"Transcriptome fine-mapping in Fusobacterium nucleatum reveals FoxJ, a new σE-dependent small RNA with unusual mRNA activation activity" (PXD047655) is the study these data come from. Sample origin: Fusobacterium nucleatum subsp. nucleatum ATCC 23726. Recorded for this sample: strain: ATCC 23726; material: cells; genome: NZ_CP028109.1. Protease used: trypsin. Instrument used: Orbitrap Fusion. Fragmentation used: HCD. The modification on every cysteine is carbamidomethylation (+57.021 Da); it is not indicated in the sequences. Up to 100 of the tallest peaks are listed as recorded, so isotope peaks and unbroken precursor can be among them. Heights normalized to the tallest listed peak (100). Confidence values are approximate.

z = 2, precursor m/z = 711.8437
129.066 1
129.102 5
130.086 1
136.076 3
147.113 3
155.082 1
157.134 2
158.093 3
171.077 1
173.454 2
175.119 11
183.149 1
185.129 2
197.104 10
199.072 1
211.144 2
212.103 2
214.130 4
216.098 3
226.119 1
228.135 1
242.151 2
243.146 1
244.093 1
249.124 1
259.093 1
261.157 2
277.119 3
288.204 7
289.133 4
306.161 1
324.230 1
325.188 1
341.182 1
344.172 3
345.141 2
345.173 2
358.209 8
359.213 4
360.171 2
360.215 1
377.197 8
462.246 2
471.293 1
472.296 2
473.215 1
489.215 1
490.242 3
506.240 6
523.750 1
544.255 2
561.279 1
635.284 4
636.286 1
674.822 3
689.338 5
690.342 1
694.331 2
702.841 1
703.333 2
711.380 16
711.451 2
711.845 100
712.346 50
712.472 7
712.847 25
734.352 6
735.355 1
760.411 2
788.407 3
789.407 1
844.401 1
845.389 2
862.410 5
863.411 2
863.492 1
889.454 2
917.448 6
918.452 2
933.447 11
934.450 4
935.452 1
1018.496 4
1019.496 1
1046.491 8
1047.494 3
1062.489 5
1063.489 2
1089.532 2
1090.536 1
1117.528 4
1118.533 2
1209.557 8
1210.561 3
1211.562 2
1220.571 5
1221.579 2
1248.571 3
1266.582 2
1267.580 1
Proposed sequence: GRFEAQVEEAMR
Assignment confidence: 0.99
Elemental formula: C59H95N19O20S
Precursor error: +0.5 ppm
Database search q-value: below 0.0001
Protein: Lysine--tRNA ligase (lysS, Q8RG52)
Location: 425-436
Protein's organism: Fusobacterium nucleatum
Measured neutral mass: 1421.673 Da
Explained peaks:
mz,ion
158.09,y1-17
175.12,y1
197.10,b2-17
214.13,b2
228.14,internal QV
249.12,internal FE-28
259.09,internal EE
277.12,internal FE
289.13,y2-17
306.16,y2
344.17,b3-17
360.17,y3-17
377.20,y3
462.25,a4
473.22,b4-17
489.22,y4-17
490.24,b4
506.24,y4
523.75,b9^2+
544.26,b5-17
561.28,b5
635.28,y5
636.29,y5 13C
674.82,y11-17^2+
689.34,b6
690.34,b6 13C
702.84,prec-18^2+
703.33,prec-17^2+
711.85,prec^2+
712.35,prec^2+ 13C
712.85,prec^2+ 13C2
734.35,y6
735.36,y6 13C
760.41,a7
788.41,b7
789.41,b7 13C
844.40,y7-18
845.39,y7-17
862.41,y7
863.41,y7 13C
889.45,a8
917.45,b8
918.45,b8 13C
933.45,y8
934.45,y8 13C
935.45,y8 13C2
1018.50,a9
1019.50,a9 13C
1046.49,b9
1047.49,b9 13C
1062.49,y9
1063.49,y9 13C
1089.53,a10
1090.54,a10 13C
1117.53,b10
1118.53,b10 13C
1209.56,y10
1210.56,y10 13C
1211.56,y10 13C2
1220.57,a11
1221.58,a11 13C
1248.57,b11